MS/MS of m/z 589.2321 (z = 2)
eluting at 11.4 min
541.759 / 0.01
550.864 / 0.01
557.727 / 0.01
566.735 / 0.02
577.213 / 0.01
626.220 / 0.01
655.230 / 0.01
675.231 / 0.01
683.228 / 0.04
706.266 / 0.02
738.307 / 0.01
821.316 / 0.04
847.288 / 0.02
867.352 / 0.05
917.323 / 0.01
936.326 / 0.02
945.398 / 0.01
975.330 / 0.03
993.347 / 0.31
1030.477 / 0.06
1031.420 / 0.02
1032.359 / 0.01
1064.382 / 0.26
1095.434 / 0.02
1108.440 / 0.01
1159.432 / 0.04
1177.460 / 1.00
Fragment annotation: 706.27 is y5 | 936.33 is y7 | 993.35 is y8 | 1064.38 is y9 | 738.31 is b7 | 867.35 is b8 | 975.33 is y8-H2O | 1177.46 is precursor
Plausible peptides:
* LAGDDEHEYE, almost certain, 99%
Formula: C49H68N12O22
Calculated mass: 1176.4571 Da
Bond coverage: 6 of 9
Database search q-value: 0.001
Order not fixed by the main ion series: E6-H7, Y9-E10

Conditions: The material is from Caenorhabditis elegans. Mixed-stage worm extracts; EEF-1A enriched on strong cation exchange spin columns, gel band (~50 kDa) excised, in-gel chymotrypsin or Glu-C digestion, C18 desalting; nanoLC-MS/MS on Q Exactive or timsTOF Pro. Proteolysis: Glu-C.